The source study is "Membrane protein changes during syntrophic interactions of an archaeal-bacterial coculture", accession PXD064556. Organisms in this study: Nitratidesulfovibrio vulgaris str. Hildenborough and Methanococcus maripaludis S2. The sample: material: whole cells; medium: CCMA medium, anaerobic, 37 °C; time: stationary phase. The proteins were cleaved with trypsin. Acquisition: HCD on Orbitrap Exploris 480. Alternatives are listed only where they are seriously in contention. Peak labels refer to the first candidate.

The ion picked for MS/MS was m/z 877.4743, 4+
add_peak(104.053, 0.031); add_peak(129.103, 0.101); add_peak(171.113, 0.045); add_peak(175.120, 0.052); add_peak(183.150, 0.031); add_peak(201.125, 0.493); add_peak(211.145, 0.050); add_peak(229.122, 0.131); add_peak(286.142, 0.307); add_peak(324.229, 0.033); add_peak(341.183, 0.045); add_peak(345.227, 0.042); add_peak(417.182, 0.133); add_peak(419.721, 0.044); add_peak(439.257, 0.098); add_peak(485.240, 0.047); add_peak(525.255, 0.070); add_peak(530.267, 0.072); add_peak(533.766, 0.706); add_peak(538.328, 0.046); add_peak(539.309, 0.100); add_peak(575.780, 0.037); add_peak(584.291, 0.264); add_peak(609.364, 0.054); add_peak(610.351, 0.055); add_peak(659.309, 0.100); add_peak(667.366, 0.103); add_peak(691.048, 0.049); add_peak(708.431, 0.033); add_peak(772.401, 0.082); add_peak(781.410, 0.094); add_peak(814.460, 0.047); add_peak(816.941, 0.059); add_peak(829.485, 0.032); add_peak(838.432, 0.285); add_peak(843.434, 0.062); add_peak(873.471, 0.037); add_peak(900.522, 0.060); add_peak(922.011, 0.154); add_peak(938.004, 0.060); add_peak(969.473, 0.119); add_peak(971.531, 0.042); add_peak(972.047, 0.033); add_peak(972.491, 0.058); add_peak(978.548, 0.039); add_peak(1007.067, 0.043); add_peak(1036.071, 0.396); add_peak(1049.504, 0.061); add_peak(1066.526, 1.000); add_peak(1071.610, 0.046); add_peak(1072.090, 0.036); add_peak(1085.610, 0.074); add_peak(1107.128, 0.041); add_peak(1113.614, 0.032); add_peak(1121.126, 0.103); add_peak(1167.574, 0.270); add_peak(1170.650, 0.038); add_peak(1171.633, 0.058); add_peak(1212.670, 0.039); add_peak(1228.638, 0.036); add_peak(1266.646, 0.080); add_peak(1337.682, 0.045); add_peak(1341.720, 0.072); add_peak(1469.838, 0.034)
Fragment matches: 1066.526: y11, 533.766: y11(2+), 201.125: a2, 1036.071: b19(2+), 286.142: b3, 838.432: y9, 1167.574: y12, 584.291: y12(2+), 922.011: b17(2+), 417.182: b4, 229.122: b2, 969.473: y10, 1121.126: b21(2+), 667.366: y7, 659.309: b6, 539.309: y5, 439.257: int(PLID), 781.410: y8, 772.401: b7, 1266.646: y13, 1085.610: b20(2+), 530.267: b5, 1341.720: b13, 525.255: y11-17(2+), 843.434: b8, 1049.504: y11-17, 938.004: y19(2+), 816.941: b15(2+), 610.351: y6, 609.364: int(PLIDVA), 175.120: y1, 211.145: int(PL), 691.048: b19(3+), 485.240: y10(2+), 814.460: b23(3+), 538.328: int(PLIDV), 171.113: int(IG), 1337.682: y14, 419.721: y9(2+), 345.227: y3, 1212.670: b23-17(2+), 978.548: b18(2+), 1170.650: b22(2+), 575.780: y12-17(2+), 1228.638: b12, 324.229: int(PLI), 104.053: imm(M), 183.150: int(PL-28)
Possible sequences:
  DIGMLELAEKAGIKYPLIDVAVTPMGNGAGHAVR, near certain, 99%
Modifications: none
Formula: C155H256N42O46S2
Calculated mass: 3505.8425 Da
Precursor error: +7.3 ppm
Bonds covered: 25 of 33
Neutral mass: 3505.868 Da
Order taken from the database: D1-I2, E9-G12, K14-Y15, P16-L17, G30-H31, A32-V33